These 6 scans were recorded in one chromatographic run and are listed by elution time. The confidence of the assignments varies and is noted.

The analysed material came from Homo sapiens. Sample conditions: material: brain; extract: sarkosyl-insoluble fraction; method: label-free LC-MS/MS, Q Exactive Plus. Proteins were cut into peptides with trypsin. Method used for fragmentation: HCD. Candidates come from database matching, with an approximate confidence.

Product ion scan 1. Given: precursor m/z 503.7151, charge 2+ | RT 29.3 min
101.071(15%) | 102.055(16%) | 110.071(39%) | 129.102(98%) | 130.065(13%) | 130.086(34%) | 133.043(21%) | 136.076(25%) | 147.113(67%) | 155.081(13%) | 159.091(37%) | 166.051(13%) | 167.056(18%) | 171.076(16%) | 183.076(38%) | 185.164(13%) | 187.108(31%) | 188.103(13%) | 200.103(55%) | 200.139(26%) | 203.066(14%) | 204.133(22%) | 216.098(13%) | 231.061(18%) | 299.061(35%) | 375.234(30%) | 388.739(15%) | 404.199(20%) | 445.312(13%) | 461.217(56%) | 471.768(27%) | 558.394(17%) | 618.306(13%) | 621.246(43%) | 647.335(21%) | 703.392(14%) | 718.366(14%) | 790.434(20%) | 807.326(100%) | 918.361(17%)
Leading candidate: AQWC[Carbamidomethyl]GPC[Carbamidomethyl]K
Confidence in the match: 0.99
Calculated monoisotopic mass: 1005.4161 Da; Error: -0.4 ppm; Taxon: Homo sapiens
Explained peaks: 101.071 -> immonium Q, 129.102 -> y1-H2O, 130.086 -> y1-NH3, 133.043 -> immonium C(cam), 147.113 -> y1, 155.081 -> int GP, 159.091 -> immonium W, 183.076 -> b2-NH3, 200.103 -> b2, 404.199 -> y3, 461.217 -> y4, 621.246 -> y5, 807.326 -> y6, 918.361 -> y7-NH3

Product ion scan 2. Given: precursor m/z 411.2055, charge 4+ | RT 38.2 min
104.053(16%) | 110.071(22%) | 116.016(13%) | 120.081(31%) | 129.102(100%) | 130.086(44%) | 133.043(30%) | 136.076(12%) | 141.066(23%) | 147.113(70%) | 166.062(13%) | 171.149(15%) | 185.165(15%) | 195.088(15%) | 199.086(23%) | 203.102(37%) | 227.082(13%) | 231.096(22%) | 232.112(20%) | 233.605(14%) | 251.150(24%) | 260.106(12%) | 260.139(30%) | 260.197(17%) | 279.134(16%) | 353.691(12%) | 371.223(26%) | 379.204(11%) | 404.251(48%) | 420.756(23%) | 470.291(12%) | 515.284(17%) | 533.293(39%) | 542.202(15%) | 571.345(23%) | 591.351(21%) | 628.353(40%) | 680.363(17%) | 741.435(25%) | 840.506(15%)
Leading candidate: GHDTMC[Carbamidomethyl]VVLTSRHK via the M+1 peak
Confidence in the match: 0.99
Calculated monoisotopic mass: 1639.7923 Da; Taxon: Homo sapiens
Explained peaks: 104.053 -> immonium M, 110.071 -> immonium H, 129.102 -> y1-H2O, 130.086 -> y1-NH3, 133.043 -> immonium C(cam), 147.113 -> y1, 195.088 -> b2, 371.223 -> y6²⁺, 420.756 -> y7²⁺, 470.291 -> y8²⁺, 542.202 -> b5, 628.353 -> y5, 741.435 -> y6, 840.506 -> y7

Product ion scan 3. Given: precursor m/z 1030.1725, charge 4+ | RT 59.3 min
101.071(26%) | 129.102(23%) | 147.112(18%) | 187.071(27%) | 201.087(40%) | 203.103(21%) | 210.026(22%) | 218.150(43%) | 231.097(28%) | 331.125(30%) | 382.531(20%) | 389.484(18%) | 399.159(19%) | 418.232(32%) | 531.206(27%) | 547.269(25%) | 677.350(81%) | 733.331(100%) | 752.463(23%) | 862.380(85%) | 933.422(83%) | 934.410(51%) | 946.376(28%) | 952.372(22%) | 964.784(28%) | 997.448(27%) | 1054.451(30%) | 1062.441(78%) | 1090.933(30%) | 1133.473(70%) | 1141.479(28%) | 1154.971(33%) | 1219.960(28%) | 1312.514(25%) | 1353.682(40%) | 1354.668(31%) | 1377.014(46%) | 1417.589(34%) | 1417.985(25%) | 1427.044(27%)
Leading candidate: SDQAEEGGSEKEGSSEKEEGEQEEGETEAEAEGEEAEAK via the M+3 peak
Confidence in the match: 0.85
Calculated monoisotopic mass: 4113.6538 Da; Taxon: Homo sapiens
Explained peaks: 101.071 -> immonium Q, 129.102 -> y1-H2O, 147.112 -> y1, 187.071 -> int EG, 201.087 -> int AE, 203.103 -> int ET-CO, 218.150 -> y2, 231.097 -> int ET, 331.125 -> b3, 418.232 -> y4, 531.206 -> b5, 547.269 -> y5, 733.331 -> y7, 862.380 -> y8, 933.422 -> y9, 1062.441 -> y10, 1133.473 -> y32³⁺, 1427.044 -> b27²⁺

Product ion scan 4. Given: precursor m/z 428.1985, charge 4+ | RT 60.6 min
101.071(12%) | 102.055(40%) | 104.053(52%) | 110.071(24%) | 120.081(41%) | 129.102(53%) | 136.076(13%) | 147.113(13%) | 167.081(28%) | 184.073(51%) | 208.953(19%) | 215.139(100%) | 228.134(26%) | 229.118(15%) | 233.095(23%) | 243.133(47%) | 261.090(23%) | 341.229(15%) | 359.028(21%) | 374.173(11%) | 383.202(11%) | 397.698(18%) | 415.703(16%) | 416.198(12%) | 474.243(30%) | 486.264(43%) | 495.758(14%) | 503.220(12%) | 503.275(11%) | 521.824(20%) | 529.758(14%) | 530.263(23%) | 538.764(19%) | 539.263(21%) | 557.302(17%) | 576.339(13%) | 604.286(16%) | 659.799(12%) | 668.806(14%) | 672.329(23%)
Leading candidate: LEMEMEAARHEHQV
Confidence in the match: 0.90
Calculated monoisotopic mass: 1708.7661 Da; Error: -0.7 ppm; Taxon: Homo sapiens
Explained peaks: 101.071 -> immonium Q, 102.055 -> immonium E, 104.053 -> immonium M, 110.071 -> immonium H, 215.139 -> a2, 228.134 -> y2-H2O, 229.118 -> y2-NH3, 243.133 -> b2, 374.173 -> b3, 383.202 -> y3, 474.243 -> y8²⁺, 503.220 -> b4, 529.758 -> y9-H2O²⁺, 538.764 -> y9²⁺, 539.263 -> y9²⁺+i, 604.286 -> y10²⁺, 659.799 -> y11-H2O²⁺, 668.806 -> y11²⁺

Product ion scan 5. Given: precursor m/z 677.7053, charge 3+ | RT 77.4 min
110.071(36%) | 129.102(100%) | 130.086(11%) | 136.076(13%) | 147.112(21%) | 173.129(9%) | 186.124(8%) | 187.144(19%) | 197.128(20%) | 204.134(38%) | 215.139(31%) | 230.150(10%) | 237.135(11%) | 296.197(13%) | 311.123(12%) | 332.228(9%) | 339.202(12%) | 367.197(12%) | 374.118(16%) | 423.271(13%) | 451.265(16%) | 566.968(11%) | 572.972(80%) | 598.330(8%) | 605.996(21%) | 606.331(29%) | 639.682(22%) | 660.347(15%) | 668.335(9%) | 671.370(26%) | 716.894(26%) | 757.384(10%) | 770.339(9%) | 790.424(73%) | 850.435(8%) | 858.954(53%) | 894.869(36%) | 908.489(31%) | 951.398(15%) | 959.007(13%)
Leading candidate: ITVHFINRDGETLTTKGK via the M+1 peak
Confidence in the match: 0.99
Calculated monoisotopic mass: 2029.0956 Da; Taxon: Homo sapiens
Explained peaks: 110.071 -> immonium H, 129.102 -> y1-H2O, 130.086 -> y1-NH3, 147.112 -> y1, 186.124 -> y2-H2O, 187.144 -> a2, 197.128 -> b2-H2O, 204.134 -> y2, 215.139 -> b2, 230.150 -> int TK, 237.135 -> int VH, 296.197 -> b3-H2O, 332.228 -> y3, 423.271 -> a4, 451.265 -> b4, 572.972 -> y15³⁺, 598.330 -> b5, 605.996 -> y16³⁺, 606.331 -> y16³⁺+i, 660.347 -> y12²⁺, 671.370 -> prec-H2O³⁺, 716.894 -> y13²⁺, 790.424 -> y14²⁺, 850.435 -> y15-NH3²⁺, 858.954 -> y15²⁺, 908.489 -> y16²⁺, 959.007 -> y17²⁺

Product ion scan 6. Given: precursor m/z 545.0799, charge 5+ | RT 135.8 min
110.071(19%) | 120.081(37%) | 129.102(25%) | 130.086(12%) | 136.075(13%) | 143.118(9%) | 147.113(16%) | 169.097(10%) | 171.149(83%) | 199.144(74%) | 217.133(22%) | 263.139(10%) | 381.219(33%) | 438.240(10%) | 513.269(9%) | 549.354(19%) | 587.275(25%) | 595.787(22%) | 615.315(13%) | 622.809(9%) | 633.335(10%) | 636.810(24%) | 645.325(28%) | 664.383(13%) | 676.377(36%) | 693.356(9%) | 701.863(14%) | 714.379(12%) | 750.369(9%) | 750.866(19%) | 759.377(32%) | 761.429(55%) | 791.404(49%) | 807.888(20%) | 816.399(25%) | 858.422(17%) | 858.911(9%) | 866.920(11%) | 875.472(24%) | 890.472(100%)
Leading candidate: unassigned